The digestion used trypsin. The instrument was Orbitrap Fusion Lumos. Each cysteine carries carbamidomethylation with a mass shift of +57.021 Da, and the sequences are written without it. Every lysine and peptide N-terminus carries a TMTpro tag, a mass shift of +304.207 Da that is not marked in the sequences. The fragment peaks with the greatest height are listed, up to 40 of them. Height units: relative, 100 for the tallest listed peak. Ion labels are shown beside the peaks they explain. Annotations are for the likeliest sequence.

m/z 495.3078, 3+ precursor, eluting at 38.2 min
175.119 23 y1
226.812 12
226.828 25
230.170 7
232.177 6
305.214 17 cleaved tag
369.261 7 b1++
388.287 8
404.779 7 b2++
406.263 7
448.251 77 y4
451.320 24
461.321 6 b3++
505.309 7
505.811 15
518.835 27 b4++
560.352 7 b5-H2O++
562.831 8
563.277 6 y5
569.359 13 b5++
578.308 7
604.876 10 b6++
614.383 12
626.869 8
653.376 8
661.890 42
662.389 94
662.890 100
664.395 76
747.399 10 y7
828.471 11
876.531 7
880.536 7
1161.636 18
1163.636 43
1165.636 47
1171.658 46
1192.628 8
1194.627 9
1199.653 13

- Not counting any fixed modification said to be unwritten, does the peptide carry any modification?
  No, none to report.

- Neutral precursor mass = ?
  1482.902 Da, obtained as 3 × (m/z − 1.00728).

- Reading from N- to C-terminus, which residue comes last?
  R, that is, arginine.

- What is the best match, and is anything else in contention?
  KAIDTATR (0.99)

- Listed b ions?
  b1, b2, b3, b4, b5 and b6.

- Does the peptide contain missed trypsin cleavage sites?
  1; cleavage was missed after K1.